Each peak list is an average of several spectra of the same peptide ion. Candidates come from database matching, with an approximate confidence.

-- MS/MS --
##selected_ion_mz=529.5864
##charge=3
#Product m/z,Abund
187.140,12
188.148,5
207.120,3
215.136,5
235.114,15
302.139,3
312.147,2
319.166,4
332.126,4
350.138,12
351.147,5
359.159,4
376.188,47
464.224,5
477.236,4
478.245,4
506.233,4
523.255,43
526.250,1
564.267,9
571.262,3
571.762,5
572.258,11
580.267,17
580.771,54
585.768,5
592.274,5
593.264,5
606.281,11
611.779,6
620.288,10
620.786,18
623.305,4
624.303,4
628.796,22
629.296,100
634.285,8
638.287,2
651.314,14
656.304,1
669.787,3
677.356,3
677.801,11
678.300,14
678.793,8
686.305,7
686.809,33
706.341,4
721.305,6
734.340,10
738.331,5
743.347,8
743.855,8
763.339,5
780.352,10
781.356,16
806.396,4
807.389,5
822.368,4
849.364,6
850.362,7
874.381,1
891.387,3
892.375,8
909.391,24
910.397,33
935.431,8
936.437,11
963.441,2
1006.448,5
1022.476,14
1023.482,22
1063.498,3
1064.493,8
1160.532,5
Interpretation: TLDPHIEEQ(+0.98)FGSGR
Reliability: 99%
Modified residues: deamidation on Q9; Formula: C68H103N19O25; Calculated mass: 1585.7373 Da; Explained intensity: 73%; Cleavages seen: 12 of 13; Protein: Small ribosomal subunit protein eS8 (RPS8, Q08069); Residues: 166-179; Protein's organism: Zea mays; Order taken from the database: G13-R14
Fragment annotation:
m/z 187.140: a2
m/z 207.120: internal PH-CO
m/z 215.136: b2
m/z 235.114: internal PH
m/z 302.139: y3-NH3
m/z 312.147: b3-H2O
m/z 319.166: y3
m/z 350.138: internal DPH
m/z 351.147: internal DPH iso1
m/z 359.159: y4-NH3
m/z 376.188: y4
m/z 477.236: internal PHIE
m/z 506.233: y5-NH3
m/z 523.255: y5
m/z 564.267: b5
m/z 571.762: y10-H2O^2
m/z 572.258: y10-NH3^2
m/z 580.771: y10^2
m/z 606.281: b10^2
m/z 620.288: y11-H2O^2
m/z 620.786: y11-NH3^2
m/z 629.296: y11^2
m/z 634.285: y6-H2O
m/z 669.787: b12-NH3^2
m/z 677.356: b6
m/z 677.801: y12-H2O^2
m/z 678.300: b12^2
m/z 678.793: b12^2 iso1
m/z 686.809: y12^2
m/z 734.340: y13-H2O^2
m/z 743.347: y13^2
m/z 743.855: y13^2 iso1
m/z 763.339: y7-H2O
m/z 781.356: y7
m/z 806.396: b7
m/z 892.375: y8-H2O
m/z 910.397: y8
m/z 935.431: b8
m/z 1006.448: y9-NH3
m/z 1023.482: y9
m/z 1064.493: b9
m/z 1160.532: y10

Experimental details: The origin of the sample is Zea mays. Fragmentation was done with CID.